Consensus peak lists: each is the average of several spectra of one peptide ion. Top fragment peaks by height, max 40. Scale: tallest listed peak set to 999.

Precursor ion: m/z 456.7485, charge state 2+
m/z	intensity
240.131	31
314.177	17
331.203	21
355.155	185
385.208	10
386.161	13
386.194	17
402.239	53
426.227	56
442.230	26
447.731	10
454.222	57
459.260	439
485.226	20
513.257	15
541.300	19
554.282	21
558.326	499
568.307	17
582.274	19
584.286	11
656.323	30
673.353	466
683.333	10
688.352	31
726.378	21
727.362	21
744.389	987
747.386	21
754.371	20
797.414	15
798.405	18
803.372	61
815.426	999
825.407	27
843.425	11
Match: PAADVGAVGR
Match confidence: 99%
Molecular formula: C38H65N13O13
Monoisotopic mass: 911.4825 Da
Matched intensity: 93%
Order taken from the database: V8-R10
What each peak is:
mz,ion
240.131,b3
314.177,y3-NH3
331.203,y3
355.155,b4
402.239,y4
426.227,a5
442.230,y5-NH3
447.731,p-H2O(2+)
454.222,b5
459.260,y5
541.300,y6-NH3
554.282,a7
558.326,y6
582.274,b7
656.323,y7-NH3
673.353,y7
726.378,y8-H2O
727.362,y8-NH3
744.389,y8
797.414,y9-H2O
815.426,y9

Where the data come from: The sample originates from Zea mays. The fragments were produced by CID.